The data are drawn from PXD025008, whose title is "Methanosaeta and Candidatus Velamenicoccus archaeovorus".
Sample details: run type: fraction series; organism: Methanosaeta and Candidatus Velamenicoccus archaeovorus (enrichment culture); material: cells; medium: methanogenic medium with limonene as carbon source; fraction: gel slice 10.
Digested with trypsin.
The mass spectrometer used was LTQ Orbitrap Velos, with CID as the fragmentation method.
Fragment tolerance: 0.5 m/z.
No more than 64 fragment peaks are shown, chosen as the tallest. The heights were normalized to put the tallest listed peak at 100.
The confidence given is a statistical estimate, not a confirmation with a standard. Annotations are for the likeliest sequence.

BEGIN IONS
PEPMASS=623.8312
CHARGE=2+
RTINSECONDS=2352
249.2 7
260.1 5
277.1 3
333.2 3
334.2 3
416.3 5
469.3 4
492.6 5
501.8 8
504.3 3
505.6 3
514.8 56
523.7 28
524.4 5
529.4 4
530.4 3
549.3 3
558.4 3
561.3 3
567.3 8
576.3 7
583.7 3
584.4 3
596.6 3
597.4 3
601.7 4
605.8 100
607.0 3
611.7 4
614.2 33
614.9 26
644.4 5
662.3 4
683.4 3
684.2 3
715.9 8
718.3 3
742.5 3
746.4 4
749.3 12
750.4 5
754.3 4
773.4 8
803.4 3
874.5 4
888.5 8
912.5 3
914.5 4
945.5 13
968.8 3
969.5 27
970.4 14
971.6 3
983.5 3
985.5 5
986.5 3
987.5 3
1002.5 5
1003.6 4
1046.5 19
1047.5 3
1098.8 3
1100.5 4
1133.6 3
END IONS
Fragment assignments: 416.3 y4, 529.4 y5 +L, 644.4 y6 +D, 773.4 y7 +E, 888.5 y8 +D, 945.5 y9 +G, 1046.5 y10 +T, 523.7 y10++, 1133.6 y11 +S, 567.3 y11++, 718.3 b7, 987.5 b10 +LGV, 1100.5 b11 +I, 514.8 y10-H2O++, 969.5 b10-H2O, 803.4 a8, 970.4 b10-H2O 13C, 1047.5 y10 13C
Matches:
#1 LSTGDEDLGVIK [0.99]
Modified residues: none
Elemental formula: C53H91N13O21
Monoisotopic mass: 1245.6452 Da
Intensity explained: 40%
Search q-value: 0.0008
Neutral mass: 1245.648 Da
Stretches of unproven order: G9-V10